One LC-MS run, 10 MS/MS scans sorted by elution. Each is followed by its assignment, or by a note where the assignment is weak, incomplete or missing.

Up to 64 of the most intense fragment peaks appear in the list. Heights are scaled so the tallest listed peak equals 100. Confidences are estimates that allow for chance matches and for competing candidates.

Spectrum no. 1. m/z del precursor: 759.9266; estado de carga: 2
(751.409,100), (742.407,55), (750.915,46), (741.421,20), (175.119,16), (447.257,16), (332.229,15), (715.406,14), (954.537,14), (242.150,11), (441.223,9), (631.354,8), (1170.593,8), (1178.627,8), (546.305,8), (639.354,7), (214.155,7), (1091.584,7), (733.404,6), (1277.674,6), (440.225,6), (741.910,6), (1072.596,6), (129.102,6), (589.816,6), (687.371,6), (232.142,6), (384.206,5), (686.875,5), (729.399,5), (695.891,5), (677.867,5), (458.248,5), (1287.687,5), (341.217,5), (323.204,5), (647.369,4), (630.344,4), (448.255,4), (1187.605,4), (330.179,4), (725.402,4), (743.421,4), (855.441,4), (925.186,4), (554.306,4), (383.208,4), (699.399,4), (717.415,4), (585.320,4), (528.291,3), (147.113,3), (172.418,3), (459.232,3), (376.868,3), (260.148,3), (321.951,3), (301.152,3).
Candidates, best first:
#1 QLVSHGHITVN[Deamidated]GKK (prob. 99%)
Chemical formula: C66H111N21O20
Calculated mass: 1517.8314 Da
Matched intensity: 60%
Cleavages seen: 9 of 13
Taxon: Akkermansia muciniphila
Neutral mass: 1517.839 Da
Stretches of unproven order: G6-I8, T9-V10, G12-K13
Fragment annotation: 751.41 (p-NH3++), 750.92 (p-H2O++), 447.26 (y4), 332.23 (y3), 954.54 (y9), 242.15 (b2), 1170.59 (b11-NH3), 1178.63 (y11), 546.31 (y10++), 639.35 (y12++), 214.16 (a2), 1091.58 (y10), 1277.67 (y12), 1072.60 (b10), 129.10 (y1-H2O), 589.82 (y11++), 687.37 (y13-NH3++), 686.88 (b13++), 695.89 (y13++), 677.87 (b13-H2O++), 341.22 (b3), 323.20 (b3-H2O), 647.37 (y6), 630.34 (y6-NH3), 1187.61 (b11), 743.42 (y7-NH3), 855.44 (b8-NH3), 528.29 (b10-NH3++), 147.11 (y1), 301.15 (int. N[Deamidated]GK)

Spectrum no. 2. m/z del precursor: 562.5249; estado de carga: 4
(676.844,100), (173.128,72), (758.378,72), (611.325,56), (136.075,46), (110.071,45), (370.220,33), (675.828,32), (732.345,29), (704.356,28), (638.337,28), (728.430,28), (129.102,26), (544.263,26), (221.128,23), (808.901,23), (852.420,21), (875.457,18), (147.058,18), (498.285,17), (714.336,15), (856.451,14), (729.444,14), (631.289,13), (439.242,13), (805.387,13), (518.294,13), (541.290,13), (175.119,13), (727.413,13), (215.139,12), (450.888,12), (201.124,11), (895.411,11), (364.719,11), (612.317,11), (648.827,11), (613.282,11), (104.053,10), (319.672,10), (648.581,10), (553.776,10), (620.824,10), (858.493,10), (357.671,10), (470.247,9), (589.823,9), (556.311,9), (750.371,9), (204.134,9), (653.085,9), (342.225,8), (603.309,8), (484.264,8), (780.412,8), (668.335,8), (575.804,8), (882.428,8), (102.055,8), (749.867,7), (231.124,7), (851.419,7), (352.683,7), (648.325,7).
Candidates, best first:
#1 RGGVC[Propionamide]STYMADRLQPGHTAR (prob. 75%)
#2 none of these (prob. 25%)
Neutral mass: 2246.070 Da
Fragment annotation: 676.84 (y12++), 758.38 (y13++), 611.33 (y11++), 136.08 (imm Y), 110.07 (imm H), 370.22 (b4), 732.35 (b7), 638.34 (y6), 544.26 (b5), 808.90 (y14++), 852.42 (y15++), 714.34 (b7-H2O), 631.29 (b6), 805.39 (b14++), 518.29 (y9++), 541.29 (y5), 175.12 (y1), 895.41 (b8), 613.28 (b6-H2O), 104.05 (imm M), 319.67 (y6++), 357.67 (b7-H2O++), 750.37 (y13-NH3++ iso1), 342.23 (a4), 484.26 (y4), 668.34 (y12-NH3++), 575.80 (y10++), 882.43 (b16++), 749.87 (y13-NH3++)

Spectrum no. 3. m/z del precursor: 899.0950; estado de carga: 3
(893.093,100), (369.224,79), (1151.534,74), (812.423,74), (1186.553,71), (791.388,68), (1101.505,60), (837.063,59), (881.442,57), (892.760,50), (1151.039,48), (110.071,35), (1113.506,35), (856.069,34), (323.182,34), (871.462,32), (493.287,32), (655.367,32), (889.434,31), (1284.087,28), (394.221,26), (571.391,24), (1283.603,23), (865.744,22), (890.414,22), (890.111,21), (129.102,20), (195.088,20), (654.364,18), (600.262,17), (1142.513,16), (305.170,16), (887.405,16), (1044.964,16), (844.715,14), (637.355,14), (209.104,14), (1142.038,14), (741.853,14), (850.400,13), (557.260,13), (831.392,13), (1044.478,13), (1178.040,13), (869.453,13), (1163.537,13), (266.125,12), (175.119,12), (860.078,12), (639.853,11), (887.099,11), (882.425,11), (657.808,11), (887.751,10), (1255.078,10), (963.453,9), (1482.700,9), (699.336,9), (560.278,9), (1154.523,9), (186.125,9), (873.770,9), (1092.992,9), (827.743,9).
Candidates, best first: not identified
Neutral mass: 2694.263 Da

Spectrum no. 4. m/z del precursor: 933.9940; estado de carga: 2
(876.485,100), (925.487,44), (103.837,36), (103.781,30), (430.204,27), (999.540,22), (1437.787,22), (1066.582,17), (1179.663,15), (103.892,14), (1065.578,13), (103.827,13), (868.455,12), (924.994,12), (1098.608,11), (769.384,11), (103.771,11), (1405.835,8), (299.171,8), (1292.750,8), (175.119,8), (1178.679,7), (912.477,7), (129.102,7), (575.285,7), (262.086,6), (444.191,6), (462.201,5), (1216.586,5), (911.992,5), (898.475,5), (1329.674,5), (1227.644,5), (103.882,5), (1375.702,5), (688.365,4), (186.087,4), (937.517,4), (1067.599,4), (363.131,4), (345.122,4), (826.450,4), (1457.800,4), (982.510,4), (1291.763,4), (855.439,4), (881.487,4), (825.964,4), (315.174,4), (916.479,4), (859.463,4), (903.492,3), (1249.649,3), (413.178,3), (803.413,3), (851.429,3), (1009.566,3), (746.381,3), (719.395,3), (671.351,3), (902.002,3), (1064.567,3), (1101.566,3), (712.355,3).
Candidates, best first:
#1 DTGRPIEVPVGQC[Propionamide]VLGR (prob. 90%)
Chemical formula: C79H135N25O25S
Calculated mass: 1865.9782 Da
Matched intensity: 49%
Cleavages seen: 10 of 16
Taxon: Akkermansia muciniphila
Neutral mass: 1865.973 Da
Stretches of unproven order: G3-R4, P5-I6, P9-V10, G11-Q12, V14-G16
Fragment annotation: 876.49 (y16++), 925.49 (p-NH3++), 430.20 (b4), 999.54 (y9), 1437.79 (y13), 868.46 (b8), 924.99 (p-H2O++), 1098.61 (y10), 769.38 (b7), 175.12 (y1), 1227.64 (y11), 186.09 (int. GQ), 982.51 (y9-NH3), 825.96 (y15++), 1249.65 (b12), 413.18 (b4-NH3), 803.41 (y7), 851.43 (b8-NH3), 719.40 (y13++), 1064.57 (b10), 712.36 (b13++)

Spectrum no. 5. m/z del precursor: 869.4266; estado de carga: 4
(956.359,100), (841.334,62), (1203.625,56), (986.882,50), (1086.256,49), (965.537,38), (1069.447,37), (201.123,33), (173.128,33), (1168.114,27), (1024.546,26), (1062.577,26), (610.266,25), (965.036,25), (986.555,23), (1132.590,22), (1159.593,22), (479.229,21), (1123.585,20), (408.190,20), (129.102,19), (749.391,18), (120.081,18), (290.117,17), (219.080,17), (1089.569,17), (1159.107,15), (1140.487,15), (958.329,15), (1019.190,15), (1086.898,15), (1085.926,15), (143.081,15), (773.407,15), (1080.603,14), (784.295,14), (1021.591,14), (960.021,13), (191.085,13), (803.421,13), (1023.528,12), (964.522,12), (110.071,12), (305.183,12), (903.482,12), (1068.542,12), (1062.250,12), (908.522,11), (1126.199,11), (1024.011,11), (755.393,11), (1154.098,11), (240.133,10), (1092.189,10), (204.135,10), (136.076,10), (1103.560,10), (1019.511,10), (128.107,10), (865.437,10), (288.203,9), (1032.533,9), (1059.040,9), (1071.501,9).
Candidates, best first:
#1 VTGYTLEGHAKDGIIHLINSGSAALDGC[Propionamide]MACTGK (prob. 40%)
#2 none of these (prob. 60%)
Neutral mass: 3473.677 Da
Fragment annotation: 956.36 (y9), 841.33 (y8), 1203.63 (b24++), 1069.45 (y10), 201.12 (b2), 173.13 (a2), 1168.11 (b23++), 610.27 (y6), 1132.59 (b22++), 1159.59 (b23-NH3++), 479.23 (y5), 1123.59 (b22-H2O++), 408.19 (y4), 129.10 (y1-H2O), 1159.11 (b23-H2O++), 1140.49 (y11), 143.08 (int. AA), 960.02 (b18++), 110.07 (imm H), 305.18 (y3), 903.48 (b17++), 755.39 (b22+++), 240.13 (b3-H2O), 1092.19 (y32+++), 204.14 (y2), 136.08 (imm Y)

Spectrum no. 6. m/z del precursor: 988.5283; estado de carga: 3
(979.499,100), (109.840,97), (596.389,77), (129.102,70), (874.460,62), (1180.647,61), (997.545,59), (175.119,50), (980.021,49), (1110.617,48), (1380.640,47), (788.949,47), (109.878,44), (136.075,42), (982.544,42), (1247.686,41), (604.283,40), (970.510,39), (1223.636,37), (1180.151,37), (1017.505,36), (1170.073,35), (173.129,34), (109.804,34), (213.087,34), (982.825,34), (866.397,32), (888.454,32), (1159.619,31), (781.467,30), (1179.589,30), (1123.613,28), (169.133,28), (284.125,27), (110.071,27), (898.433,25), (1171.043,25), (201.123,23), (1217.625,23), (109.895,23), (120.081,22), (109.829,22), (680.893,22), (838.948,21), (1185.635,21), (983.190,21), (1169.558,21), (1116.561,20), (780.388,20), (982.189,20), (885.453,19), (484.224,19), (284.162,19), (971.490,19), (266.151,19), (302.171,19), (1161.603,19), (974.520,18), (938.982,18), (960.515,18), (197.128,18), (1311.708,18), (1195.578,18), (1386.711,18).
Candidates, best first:
#1 GQRFDLPSLLGSDTLAERYAAGAVVLSR picked at isotope +1 (prob. 60%)
#2 none of these (prob. 40%)
Neutral mass: 2962.563 Da (M+1 peak)
Fragment annotation: 1180.65 (y23++ iso1), 175.12 (y1), 788.95 (y15++), 136.08 (imm Y), 604.28 (b5), 970.51 (b18-NH3++), 1180.15 (y23++), 1123.61 (y22++), 120.08 (imm F), 982.19 (p-H2O+++), 1386.71 (b13)

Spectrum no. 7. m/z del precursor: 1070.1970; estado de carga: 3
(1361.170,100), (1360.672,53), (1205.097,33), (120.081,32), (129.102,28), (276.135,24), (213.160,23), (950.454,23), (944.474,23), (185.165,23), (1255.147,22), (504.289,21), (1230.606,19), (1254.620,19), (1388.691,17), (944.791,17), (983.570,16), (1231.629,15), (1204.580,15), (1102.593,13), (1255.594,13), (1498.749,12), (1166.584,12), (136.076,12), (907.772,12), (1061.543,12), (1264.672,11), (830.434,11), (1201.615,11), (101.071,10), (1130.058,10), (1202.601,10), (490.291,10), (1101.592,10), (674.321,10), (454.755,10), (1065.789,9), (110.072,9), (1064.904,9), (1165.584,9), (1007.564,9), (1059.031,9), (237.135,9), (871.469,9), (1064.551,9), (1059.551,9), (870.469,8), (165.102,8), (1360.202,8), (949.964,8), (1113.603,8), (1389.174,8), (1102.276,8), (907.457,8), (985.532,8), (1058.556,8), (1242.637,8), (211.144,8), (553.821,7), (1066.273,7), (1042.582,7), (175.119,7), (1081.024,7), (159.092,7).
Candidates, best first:
#1 VIFQ[Deamidated]PDVPEYFHYILDGVEPEMKERR picked at isotope +1 (prob. 35%)
#2 VIFQPDVPEYFHYILDGVEPEMKERR picked at isotope +2 (prob. 25%)
#3 none of these (prob. 40%)
The extra dalton could be deamidation or an isotope peak.
Neutral mass: 3207.569 Da (M+1 peak)
Fragment annotation, taking the likeliest candidate: 120.08 (imm F), 213.16 (b2), 185.17 (a2), 1230.61 (y10), 1204.58 (y19++), 136.08 (imm Y), 830.43 (y6-H2O), 110.07 (imm H), 1059.03 (b18-NH3++), 175.12 (y1)

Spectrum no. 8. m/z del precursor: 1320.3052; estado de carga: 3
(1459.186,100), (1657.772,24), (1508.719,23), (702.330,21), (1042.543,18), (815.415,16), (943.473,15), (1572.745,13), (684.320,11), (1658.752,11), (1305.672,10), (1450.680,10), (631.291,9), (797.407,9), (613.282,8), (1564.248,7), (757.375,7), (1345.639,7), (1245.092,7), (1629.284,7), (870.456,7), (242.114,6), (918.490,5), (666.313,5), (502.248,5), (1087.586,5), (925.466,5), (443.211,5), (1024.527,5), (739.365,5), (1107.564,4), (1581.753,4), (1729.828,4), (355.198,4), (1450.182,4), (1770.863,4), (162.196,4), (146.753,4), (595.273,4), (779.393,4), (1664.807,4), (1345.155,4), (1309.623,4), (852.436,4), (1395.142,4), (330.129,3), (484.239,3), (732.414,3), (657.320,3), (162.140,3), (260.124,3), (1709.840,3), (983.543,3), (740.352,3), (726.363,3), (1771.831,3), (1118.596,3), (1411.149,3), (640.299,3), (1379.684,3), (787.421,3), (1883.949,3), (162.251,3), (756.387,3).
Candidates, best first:
#1 ASTLEEALQVPMAEGSTEEYIKAMC[Propionamide]SSIGENMALRK (prob. 40%)
#2 none of these (prob. 60%)
Neutral mass: 3957.894 Da
Fragment annotation: 1459.19 (y26++), 1508.72 (y27++), 702.33 (b7), 1042.54 (b10), 815.42 (b8), 943.47 (b9), 1572.75 (y28++), 684.32 (b7-H2O), 1450.68 (y26-NH3++), 631.29 (b6), 797.41 (b8-H2O), 613.28 (b6-H2O), 1564.25 (y28-NH3++), 1245.09 (y22++), 1629.28 (y29++), 242.11 (b3-H2O), 918.49 (y8), 502.25 (b5), 925.47 (b9-H2O), 443.21 (int. LEEA), 1024.53 (b10-H2O), 1581.75 (y14), 355.20 (b4-H2O), 1450.18 (y26-H2O++), 1664.81 (y30++), 1309.62 (y23++), 330.13 (int. EEA), 484.24 (b5-H2O), 732.41 (y6), 260.12 (b3), 1709.84 (y15), 1118.60 (y10), 1379.68 (y12), 787.42 (a8)

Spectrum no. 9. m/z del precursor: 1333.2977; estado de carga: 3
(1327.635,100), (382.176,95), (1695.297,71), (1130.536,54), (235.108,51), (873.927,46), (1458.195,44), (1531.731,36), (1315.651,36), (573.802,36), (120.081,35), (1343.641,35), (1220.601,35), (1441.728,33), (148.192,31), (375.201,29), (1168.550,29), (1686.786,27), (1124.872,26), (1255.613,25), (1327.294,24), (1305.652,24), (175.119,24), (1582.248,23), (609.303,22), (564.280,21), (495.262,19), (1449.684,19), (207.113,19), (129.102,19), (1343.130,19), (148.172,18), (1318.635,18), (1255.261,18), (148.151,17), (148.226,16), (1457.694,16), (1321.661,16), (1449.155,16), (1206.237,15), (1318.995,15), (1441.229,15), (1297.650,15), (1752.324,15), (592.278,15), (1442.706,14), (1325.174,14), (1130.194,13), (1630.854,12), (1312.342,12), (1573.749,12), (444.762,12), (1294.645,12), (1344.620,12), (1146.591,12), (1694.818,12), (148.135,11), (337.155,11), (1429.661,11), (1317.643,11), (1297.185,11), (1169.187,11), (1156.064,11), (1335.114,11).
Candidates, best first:
#1 AYFLNPETFGTAPMFFLSTDLEENDEESRNISRR picked at isotope +1 (prob. 65%)
#2 AYFLNPETFGTAPMFFLSTDLEEN[Deamidated]DEESRNISRR (prob. 25%)
The extra dalton could be deamidation or an isotope peak.
Taxon: Akkermansia muciniphila
Neutral mass: 3996.871 Da (M+1 peak)
Fragment annotation, taking the likeliest candidate: 1327.64 (p-NH3+++ iso1), 382.18 (b3), 235.11 (b2), 873.93 (y14++), 1458.20 (y25++ iso1), 573.80 (y9++), 120.08 (imm F), 1343.64 (y22++ iso1), 375.20 (int. FLN), 1327.29 (p-NH3+++), 175.12 (y1), 609.30 (b5), 495.26 (b4), 207.11 (a2), 1343.13 (y22++), 1457.69 (y25++), 1449.16 (y25-NH3++), 592.28 (b5-NH3), 444.76 (y7++), 1146.59 (y9), 1694.82 (y29++)

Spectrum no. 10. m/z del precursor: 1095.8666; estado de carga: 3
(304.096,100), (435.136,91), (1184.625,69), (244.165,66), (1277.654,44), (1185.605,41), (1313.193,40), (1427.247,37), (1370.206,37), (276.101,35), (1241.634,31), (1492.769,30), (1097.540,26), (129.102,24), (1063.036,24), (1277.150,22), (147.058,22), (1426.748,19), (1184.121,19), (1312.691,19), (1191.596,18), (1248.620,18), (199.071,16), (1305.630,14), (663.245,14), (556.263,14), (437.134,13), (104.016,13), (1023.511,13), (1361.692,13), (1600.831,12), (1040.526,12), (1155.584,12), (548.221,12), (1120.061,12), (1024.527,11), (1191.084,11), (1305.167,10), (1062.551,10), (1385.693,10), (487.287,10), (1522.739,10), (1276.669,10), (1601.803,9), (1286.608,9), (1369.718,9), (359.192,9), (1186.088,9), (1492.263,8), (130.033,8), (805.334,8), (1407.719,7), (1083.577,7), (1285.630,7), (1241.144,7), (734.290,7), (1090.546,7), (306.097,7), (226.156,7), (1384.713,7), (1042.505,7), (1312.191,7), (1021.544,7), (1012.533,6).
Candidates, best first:
#1 C[Propionamide]EMLDAANPETIDLVSKVFDEYMLKDPK (prob. 40%)
#2 none of these (prob. 60%)
Neutral mass: 3284.578 Da
Fragment annotation: 304.10 (b2), 435.14 (b3), 244.17 (y2), 1313.19 (y23++ iso2), 276.10 (a2), 129.10 (y1-H2O), 147.06 (a1), 1184.12 (y20++), 1312.69 (y23++ iso1), 663.25 (b5), 556.26 (int. PETID), 1023.51 (y8), 548.22 (b4), 1062.55 (y18-NH3++), 487.29 (y4), 1276.67 (y22++), 359.19 (y3), 805.33 (b7), 1285.63 (y10), 1241.14 (y21++), 734.29 (b6), 226.16 (y2-H2O), 1312.19 (y23++)

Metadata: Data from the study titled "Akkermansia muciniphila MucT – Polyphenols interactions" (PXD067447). Biological source: Akkermansia muciniphila ATCC BAA-835. Proteins were subjected to digestion with trypsin. Data were collected with HCD fragmentation on Orbitrap Exploris 480.